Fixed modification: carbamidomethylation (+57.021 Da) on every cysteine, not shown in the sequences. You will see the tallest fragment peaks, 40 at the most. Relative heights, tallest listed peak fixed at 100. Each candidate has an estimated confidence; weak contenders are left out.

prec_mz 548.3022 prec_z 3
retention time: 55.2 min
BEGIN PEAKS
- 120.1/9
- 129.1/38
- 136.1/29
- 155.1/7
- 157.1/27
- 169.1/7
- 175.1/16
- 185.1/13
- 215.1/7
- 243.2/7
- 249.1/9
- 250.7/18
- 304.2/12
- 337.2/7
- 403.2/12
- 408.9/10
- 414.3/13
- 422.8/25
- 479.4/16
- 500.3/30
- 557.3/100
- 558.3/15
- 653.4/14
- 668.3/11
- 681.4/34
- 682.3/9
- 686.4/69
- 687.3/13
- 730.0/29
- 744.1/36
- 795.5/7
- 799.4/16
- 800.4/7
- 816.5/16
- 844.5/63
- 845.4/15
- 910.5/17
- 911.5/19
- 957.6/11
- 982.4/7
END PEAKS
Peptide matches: {"GVTRPGLYLEGPVER": "very high"}
Calculated monoisotopic mass: 1641.8839 Da; Error: +0.6 ppm; Intensity explained: 77%; Order not fixed by the main ion series: G1-V2, T3-R4, P5-L7
Peaks accounted for: {"129.1": "a(2)", "136.1": "imm Y", "157.1": "b(2)", "175.1": "y(1)", "250.7": "y(4)²⁺", "304.2": "y(2)", "403.2": "y(3)", "414.3": "b(4)", "422.8": "b(8)²⁺", "479.4": "b(9)²⁺", "500.3": "y(4)", "557.3": "y(5)", "558.3": "y(5) isotope", "668.3": "y(6)-H2O", "681.4": "b(7)", "682.3": "b(7) isotope", "686.4": "y(6)", "687.3": "y(6) isotope", "744.1": "y(13)²⁺", "799.4": "y(7)", "800.4": "y(7) isotope", "844.5": "b(8)", "845.4": "b(8) isotope", "957.6": "b(9)"}

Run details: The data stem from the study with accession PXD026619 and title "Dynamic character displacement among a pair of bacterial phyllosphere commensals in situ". Species listed for the study: Rhizobium sp. Leaf68 and Sphingomonas sp. Leaf257. Protease: trypsin. Instrument = Orbitrap Fusion; fragmentation = HCD. Fragment tolerance: 0.5 m/z.